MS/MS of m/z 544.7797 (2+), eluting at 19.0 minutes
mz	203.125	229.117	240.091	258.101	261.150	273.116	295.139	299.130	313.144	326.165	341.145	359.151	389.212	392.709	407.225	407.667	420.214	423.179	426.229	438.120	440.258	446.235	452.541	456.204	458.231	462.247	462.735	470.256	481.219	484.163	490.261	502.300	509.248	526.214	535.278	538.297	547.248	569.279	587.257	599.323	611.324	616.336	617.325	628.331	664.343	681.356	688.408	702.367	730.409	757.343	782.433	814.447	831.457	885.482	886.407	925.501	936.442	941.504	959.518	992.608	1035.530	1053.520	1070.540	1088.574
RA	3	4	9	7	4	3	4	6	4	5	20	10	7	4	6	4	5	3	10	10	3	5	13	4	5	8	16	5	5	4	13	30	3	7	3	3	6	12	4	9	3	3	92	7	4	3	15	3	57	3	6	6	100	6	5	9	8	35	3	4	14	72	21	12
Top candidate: (ac)-SQTLDLQGGK
Assignment confidence: 0.99
Modifications: acetylation on the N-terminus; Elemental formula: C45H77N13O18; Precursor mass error: -5.6 ppm; Intensity explained: 48%; Bonds covered: 6 of 9; Protein: Allograft inflammatory factor 1 (AIF1, A0ABB5UPN9); Neutral mass: 1087.545 Da; Stretches of unproven order: Q7-K10
Marked peaks: 389.212 -> y4, 502.300 -> y5, 617.325 -> y6, 730.409 -> y7, 831.457 -> y8, 959.518 -> y9, 359.151 -> b3, 587.257 -> b5, 599.323 -> y6-H2O, 407.225 -> y8-H2O++, 941.504 -> y9-H2O, 341.145 -> b3-H2O, 229.117 -> int(LD)

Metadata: The material is from Sus scrofa domesticus. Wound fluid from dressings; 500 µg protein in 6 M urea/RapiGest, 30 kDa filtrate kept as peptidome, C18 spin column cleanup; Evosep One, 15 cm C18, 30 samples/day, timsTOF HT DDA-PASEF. Sample details: material: wound fluid from dressing; time: 24 hours post infection (day 1); extract: endogenous peptides (30 kDa filtrate). Digested with trypsin. The data come from timsTOF HT.